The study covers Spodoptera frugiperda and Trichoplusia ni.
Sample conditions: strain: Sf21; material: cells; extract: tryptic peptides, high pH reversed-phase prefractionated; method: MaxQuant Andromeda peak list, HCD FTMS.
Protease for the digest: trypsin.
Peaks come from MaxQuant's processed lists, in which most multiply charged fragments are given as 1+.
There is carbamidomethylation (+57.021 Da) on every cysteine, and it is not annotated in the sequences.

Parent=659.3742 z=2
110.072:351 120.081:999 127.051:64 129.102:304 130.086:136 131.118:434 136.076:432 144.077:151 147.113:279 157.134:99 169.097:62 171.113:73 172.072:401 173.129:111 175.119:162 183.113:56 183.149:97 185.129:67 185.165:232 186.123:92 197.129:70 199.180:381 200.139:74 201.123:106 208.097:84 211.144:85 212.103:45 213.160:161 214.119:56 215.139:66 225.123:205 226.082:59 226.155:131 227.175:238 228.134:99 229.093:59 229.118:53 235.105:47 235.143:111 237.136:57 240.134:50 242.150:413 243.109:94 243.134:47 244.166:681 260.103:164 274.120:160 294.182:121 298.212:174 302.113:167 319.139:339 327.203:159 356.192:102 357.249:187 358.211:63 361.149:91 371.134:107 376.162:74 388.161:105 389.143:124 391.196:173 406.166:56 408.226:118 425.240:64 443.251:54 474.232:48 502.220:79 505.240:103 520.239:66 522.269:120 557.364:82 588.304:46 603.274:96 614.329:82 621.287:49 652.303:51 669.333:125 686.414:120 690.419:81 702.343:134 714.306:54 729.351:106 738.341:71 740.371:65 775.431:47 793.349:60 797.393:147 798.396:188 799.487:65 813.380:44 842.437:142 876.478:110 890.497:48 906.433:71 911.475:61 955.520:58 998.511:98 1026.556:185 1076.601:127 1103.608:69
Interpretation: IQNYLETVLPK
Match confidence: 0.99
Also possible: none found
Modifications: none
Formula: C61H100N14O18
Calculated mass: 1316.7340 Da
Mass error: -0.1 ppm
Backbone bonds with an ion: 8 of 10
Cleavage: one end was not made by the enzyme
Order taken from the database: I1-Q2, T7-V8
Peaks accounted for: 244.17 y2 | 136.08 imm(Y) | 242.15 b2 | 129.10 y1-H2O | 147.11 y1 | 225.12 b2-NH3 | 357.25 y3 | 391.20 int. NYL | 130.09 y1-NH3 | 226.16 y2-H2O | 1076.60 y9 | 686.41 y6 | 356.19 b3 | 614.33 b5-H2O | 557.36 y5 | 520.24 int. NYLE | 799.49 y7 | 443.25 int. LETV